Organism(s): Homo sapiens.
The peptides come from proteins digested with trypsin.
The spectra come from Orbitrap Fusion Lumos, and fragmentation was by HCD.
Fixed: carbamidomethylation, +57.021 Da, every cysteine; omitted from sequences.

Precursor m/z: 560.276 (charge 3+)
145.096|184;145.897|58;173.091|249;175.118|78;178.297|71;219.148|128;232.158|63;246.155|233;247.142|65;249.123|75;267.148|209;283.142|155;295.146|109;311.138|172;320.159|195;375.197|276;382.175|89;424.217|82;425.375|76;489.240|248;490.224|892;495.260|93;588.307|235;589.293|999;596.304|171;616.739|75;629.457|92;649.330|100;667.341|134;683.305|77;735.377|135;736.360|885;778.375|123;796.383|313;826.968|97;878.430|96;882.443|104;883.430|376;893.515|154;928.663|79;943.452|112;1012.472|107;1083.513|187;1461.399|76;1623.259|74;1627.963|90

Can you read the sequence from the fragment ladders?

A neutral mass of 1677.806 Da follows from the precursor at m/z 560.276 with charge 3+.

y series, C-terminal end first, starting from the mass of water plus a proton (19.018):
y1 175.118: +156.100 = R
y2 246.155: +71.037 = A
y3 375.197: +129.042 = E
y4 490.224: +115.027 = maybe D
y5 589.293: +99.069 = V
y6 736.360: +147.067 = F
y7 883.430: +147.070 = F
y8 1012.472: +129.042 = E
y9 1083.513: +71.041 = A
Step from the final y ion to the whole peptide (MH+): 595.30 = a gap of unknown composition

Stepping through the b ions from the N-terminus, beginning from a proton (1.007):
b2 173.091: +172.084 = possibly A + T
b3 320.159: +147.068 = F
b5 596.304: +276.145 = possibly L/I + Y
b6 667.341: +71.037 = A
b7 796.383: +129.042 = E
b8 943.452: +147.069 = F

That gives [172.084]F[276.145]AEFFV[115.027]EAR; these steps do not settle the rest.

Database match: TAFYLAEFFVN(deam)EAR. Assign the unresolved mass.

- TA: calculated 172.085, observed 172.084
- YL: calculated 276.147, observed 276.145
- N(deam): calculated 115.027, observed 115.027
Peptide mass: 1677.804 Da (calculated).

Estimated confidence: 98%
Explained peaks: 145.096 [a2+], 173.091 [b2+], 175.118 [y1+], 219.148 [internal FV-CO], 246.155 [y2+], 247.142 [internal FV], 283.142 [internal FY-CO], 295.146 [y5++], 311.138 [internal FY], 320.159 [b3+], 375.197 [y3+], 382.175 [internal AFY], 490.224 [y4+], 495.260 [internal AFYL], 589.293 [y5+], 596.304 [b5+], 649.330 [b6-H2O+], 667.341 [b6+], 736.360 [y6+], 778.375 [b7-H2O+], 796.383 [b7+], 883.430 [y7+], 943.452 [b8+], 1012.472 [y8+], 1083.513 [y9+]